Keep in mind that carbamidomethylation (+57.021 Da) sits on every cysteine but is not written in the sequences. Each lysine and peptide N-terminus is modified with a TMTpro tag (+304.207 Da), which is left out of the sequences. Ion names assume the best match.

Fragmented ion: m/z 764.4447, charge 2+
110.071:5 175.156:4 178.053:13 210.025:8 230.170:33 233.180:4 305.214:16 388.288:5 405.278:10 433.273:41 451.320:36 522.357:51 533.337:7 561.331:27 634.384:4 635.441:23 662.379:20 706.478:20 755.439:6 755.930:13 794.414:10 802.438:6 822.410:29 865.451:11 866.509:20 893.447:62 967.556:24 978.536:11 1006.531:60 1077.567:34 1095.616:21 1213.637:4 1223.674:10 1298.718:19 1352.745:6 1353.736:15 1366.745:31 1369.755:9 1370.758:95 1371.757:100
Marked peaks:
  451.320 y(1) +K
  522.357 y(2) +A
  635.441 y(3) +I
  706.478 y(4) +A
  866.509 y(5) +C
  967.556 y(6) +T
  1095.616 y(7) +Q
  433.273 b(1) +Q
  561.331 b(2) +Q
  662.379 b(3) +T
  822.410 b(4) +C
  893.447 b(5) +A
  1006.531 b(6) +I
  1077.567 b(7) +A
  405.278 a(1)
  533.337 a(2)
  634.384 a(3)
  794.414 a(4)
  865.451 a(5)
  978.536 a(6)
  755.439 precursor-H2O++
  755.930 precursor-NH3++
  305.214 cleaved tag
Peptide call: QQTCAIAK
Confidence: firm, 99%
Alternatives: none in contention
Molecular formula: C53[13C]14H116N14[15N]4O19S | Monoisotopic mass: 1526.8736 Da | Intensity explained: 60% | Bonds covered: 7 of 7 | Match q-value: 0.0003 | Protein match: ABC-type organic anion transporter ABCA8B (Abca8b, Q8K440) | Taxon: Mus musculus | Neutral mass: 1526.875 Da | Order taken from the database: none

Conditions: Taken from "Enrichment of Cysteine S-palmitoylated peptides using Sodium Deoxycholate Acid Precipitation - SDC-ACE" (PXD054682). The study's record names Acyrthosiphon pisum and Mus musculus. The sample: material: tissue membrane protein fraction (pooled TMT mix of six tissues); tmt channels: kidney, heart, brain, liver, brown adipose tissue, white adipose tissue (2 replicates each), tissue mixture; extract: SDC-ACE enriched de-palmitoylated peptides; method: TMTpro labelling, high pH RP fractionation, Orbitrap Exploris 480, HCD; fraction: high pH fraction 05. Protease used: trypsin. Frag. method: HCD.